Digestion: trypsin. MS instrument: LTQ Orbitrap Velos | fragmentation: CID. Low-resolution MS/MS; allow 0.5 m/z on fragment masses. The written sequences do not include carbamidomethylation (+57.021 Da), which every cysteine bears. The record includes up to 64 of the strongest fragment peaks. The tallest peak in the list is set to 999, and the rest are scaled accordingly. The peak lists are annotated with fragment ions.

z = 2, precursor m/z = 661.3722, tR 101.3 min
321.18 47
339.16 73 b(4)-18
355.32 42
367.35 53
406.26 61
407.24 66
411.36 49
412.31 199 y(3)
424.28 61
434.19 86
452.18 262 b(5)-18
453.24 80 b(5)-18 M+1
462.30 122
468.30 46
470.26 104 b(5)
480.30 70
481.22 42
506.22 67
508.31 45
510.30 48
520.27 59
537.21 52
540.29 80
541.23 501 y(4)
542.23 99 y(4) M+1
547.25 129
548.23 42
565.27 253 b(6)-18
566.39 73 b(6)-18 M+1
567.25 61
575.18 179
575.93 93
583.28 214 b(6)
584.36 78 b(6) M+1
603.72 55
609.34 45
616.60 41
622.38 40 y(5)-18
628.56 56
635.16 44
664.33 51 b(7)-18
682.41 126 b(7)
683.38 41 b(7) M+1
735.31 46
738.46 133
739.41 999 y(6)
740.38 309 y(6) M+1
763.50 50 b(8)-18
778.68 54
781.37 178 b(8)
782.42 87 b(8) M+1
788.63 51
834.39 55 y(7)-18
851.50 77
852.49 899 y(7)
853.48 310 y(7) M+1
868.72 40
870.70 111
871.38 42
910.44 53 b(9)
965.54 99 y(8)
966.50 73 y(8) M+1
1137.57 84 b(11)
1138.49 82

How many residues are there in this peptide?
Residue count: 12.

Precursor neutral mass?
1320.730 Da, calculated as (m/z − 1.00728) × 2.

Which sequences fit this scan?
DGPSLLVVEQVR(+10) (99%)